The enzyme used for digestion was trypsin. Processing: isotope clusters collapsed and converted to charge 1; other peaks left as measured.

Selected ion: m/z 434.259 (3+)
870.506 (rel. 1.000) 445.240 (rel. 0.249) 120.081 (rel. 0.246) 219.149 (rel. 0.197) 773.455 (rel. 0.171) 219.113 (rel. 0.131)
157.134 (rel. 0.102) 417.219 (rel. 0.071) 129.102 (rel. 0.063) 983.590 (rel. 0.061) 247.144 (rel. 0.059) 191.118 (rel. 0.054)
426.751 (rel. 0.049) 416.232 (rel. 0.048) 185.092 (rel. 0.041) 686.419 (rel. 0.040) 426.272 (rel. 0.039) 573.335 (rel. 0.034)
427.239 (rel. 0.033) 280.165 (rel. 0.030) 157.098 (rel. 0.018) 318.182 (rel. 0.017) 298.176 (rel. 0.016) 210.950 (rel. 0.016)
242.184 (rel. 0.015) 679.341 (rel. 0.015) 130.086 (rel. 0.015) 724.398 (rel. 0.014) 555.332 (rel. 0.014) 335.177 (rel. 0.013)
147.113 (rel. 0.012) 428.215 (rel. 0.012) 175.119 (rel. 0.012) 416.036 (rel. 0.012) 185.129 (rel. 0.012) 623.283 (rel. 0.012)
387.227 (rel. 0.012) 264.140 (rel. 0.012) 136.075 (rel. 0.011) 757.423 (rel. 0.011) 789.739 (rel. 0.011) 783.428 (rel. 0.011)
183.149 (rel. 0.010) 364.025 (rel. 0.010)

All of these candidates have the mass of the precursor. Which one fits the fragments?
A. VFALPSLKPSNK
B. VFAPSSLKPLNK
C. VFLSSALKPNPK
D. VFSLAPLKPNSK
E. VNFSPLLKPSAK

A = VFALPSLKPSNK. Totals of matched b and y ions: 10 for A, 4 for B, 2 for C, 5 for D and 1 for E.

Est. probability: 0.99
Explained peaks: immonium F at 120.081; y1-18 at 129.102; y1-17 at 130.086; y1 at 147.113; int PS-28 at 157.098; int AL-28 at 157.134; int PS at 185.092; int AL at 185.129; int FA-28 at 191.118; int FA at 219.113; a2 at 219.149; int LK at 242.184; b2 at 247.144; int LPS-18 at 280.165; int LPS at 298.176; b3 at 318.182; y7(2+) at 387.227; int PSLK at 426.272; y8-18(2+) at 426.751; y8-17(2+) at 427.239; y4-17 at 428.215; y4 at 445.240; y5 at 573.335; y6 at 686.419; y7 at 773.455; y8 at 870.506; y9 at 983.590